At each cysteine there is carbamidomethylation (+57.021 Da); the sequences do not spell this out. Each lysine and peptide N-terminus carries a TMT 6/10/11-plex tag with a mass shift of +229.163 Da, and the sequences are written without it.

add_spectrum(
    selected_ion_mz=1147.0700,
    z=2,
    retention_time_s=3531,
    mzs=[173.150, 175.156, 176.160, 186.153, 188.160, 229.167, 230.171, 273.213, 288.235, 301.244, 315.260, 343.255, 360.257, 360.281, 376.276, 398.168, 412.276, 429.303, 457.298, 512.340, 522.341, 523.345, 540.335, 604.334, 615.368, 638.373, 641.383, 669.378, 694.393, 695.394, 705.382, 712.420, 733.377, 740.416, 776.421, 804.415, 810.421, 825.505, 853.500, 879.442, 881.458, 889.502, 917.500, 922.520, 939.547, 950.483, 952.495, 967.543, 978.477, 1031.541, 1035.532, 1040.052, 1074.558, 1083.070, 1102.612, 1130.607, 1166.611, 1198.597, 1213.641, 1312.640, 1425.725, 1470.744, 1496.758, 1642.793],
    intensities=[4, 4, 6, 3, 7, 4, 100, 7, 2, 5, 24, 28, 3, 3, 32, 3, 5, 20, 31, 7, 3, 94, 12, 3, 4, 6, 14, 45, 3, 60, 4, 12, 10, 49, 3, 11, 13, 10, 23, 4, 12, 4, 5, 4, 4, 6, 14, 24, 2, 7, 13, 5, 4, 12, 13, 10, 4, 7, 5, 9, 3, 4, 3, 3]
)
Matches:
1. LNM[+15.9949]EAINYM[+15.9949]AADGDFK [confident, 99%]
Modified residues: oxidation on M3 and oxidation on M9
Monoisotopic mass: 2292.1172 Da
Precursor mass error: +3.6 ppm
Share of listed intensity explained: 79%
Bonds covered: 14 of 15
Protein match: Galectin-1 (Lgals1, P16045)
Location: 113-128
Observed mass: 2292.125 Da
Residues the ladder does not order: Y8-M9
Labelled peaks: {"230.171": "cleaved tag", "523.345": "y2", "695.394": "y4", "740.416": "b5-CH4SO", "669.378": "b4-CH4SO", "376.276": "y1", "457.298": "b2", "343.255": "b1", "967.543": "b7-CH4SO", "315.260": "a1", "853.500": "b6-CH4SO", "429.303": "a2", "952.495": "y7", "810.421": "y5", "1035.532": "y8-CH4SO", "540.335": "b3-CH4SO", "881.458": "y6", "804.415": "b5", "1130.607": "b8-CH4SO", "733.377": "b4", "1312.640": "y10-CH4SO", "1198.597": "y9-CH4SO", "1031.541": "b7", "638.373": "y3", "917.500": "b6", "705.382": "a4", "889.502": "a6", "1425.725": "y11-CH4SO", "776.421": "a5", "1496.758": "y12-CH4SO", "604.334": "b3"}

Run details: Taxon: Mus musculus. Recorded for this sample: material: skeletal muscle. For digestion, trypsin was used. Instrument for these spectra: Q Exactive HF.